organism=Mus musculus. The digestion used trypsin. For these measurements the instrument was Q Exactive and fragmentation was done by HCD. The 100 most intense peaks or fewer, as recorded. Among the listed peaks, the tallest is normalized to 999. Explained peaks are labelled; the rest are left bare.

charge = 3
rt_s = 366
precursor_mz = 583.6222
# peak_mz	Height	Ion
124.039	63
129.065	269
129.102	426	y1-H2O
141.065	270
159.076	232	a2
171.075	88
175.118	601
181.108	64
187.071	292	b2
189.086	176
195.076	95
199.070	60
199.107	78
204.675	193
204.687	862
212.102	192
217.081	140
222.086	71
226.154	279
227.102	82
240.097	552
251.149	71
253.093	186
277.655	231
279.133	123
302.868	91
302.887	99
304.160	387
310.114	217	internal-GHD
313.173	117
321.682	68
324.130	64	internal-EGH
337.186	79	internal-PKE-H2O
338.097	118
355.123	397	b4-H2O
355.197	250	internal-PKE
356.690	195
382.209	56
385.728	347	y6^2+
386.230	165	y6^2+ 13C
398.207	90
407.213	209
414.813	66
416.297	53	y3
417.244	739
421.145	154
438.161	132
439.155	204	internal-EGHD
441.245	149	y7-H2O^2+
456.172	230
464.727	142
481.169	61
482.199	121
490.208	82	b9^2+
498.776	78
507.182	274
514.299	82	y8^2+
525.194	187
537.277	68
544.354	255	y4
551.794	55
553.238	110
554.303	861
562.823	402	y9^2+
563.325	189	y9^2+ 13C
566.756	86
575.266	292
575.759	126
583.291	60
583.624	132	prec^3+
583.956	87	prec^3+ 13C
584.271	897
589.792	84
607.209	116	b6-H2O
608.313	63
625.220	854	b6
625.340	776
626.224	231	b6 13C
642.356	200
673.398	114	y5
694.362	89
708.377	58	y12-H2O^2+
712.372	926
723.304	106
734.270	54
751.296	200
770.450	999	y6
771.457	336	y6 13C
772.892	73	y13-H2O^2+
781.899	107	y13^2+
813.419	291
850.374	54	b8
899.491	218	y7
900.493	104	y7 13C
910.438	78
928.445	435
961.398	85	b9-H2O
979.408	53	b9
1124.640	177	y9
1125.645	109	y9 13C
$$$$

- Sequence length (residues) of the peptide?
  Peptide length = 15 residues.

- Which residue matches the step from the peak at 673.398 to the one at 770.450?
  The gap is 97.052, which matches proline (P), residue mass 97.053.

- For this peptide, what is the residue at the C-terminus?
  K, that is, lysine.

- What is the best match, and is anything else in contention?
  1. GEEGHDPKEPEQLRK (0.99)

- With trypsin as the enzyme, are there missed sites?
  2 (after K8 and R14).

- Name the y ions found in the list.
  y3, y4, y5, y6, y7, y8, y9 and y13.

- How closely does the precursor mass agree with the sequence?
  Against the calculated m/z of 583.6236, the error is -2.4 ppm.